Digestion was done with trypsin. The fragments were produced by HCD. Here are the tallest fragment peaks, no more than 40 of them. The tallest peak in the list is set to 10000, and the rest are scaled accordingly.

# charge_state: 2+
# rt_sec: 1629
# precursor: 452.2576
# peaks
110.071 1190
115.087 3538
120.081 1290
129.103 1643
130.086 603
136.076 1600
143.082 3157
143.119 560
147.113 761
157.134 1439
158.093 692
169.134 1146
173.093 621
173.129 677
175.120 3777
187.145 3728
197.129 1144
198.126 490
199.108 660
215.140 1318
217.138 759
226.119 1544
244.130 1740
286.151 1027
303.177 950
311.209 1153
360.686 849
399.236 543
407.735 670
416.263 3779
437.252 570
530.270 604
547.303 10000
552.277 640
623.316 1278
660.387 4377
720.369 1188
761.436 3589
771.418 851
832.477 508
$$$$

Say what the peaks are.
175.120 → y1
303.177 → y2
416.263 → y3
547.303 → y4
660.387 → y5
761.436 → y6
832.477 → y7
143.082 → b2
244.130 → b3
158.093 → y1-NH3
286.151 → y2-NH3
399.236 → y3-NH3
407.735 → y7-H2O(2+)
226.119 → b3-H2O
115.087 → a2
173.093 → int. AT
187.145 → int. TL-CO
197.129 → int. TL-H2O
215.140 → int. TL

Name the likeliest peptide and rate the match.
AATLMLQR, probability 99%
Probable second peptide in the scan: AIPADYVR (2+), giving y3 437.252, y4 552.277, y5 623.316, y6 720.369